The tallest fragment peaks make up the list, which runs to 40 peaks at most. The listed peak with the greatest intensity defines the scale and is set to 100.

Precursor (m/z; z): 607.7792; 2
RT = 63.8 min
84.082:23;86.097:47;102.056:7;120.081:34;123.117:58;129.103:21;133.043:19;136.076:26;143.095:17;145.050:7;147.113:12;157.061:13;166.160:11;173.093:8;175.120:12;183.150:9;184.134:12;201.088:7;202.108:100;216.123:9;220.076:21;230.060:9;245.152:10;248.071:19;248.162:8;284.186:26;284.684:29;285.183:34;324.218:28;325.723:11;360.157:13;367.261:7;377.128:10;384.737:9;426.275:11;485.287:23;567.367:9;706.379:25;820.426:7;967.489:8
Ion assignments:
mz,ion
84.08,immonium K-17
120.08,immonium F
129.10,y1-18
133.04,a1
147.11,y1
220.08,a2
230.06,b2-18
248.07,b2
248.16,y2
360.16,int(PFD)
377.13,b3-18
706.38,y6
820.43,y7
967.49,y8
Candidates, best first:
- C[Carbamidomethyl]SFNPFDVTK (prob. 99%)
Molecular formula: C54H79N13O17S
Calculated mass: 1213.5438 Da
Mass error: +0.1 ppm
Share of listed intensity explained: 30%
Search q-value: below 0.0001
Species: Ectocarpus siliculosus

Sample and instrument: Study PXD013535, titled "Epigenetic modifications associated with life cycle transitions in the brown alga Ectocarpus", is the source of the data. Sample source (organism): Ectocarpus siliculosus. Experimental condition: strain: Ec32; material: histones from isolated nuclei; extract: acid-extracted histones, SDS-PAGE gel band, protease digest. The sample was digested using trypsin. Instrument = Q Exactive HF-X; fragmentation = HCD.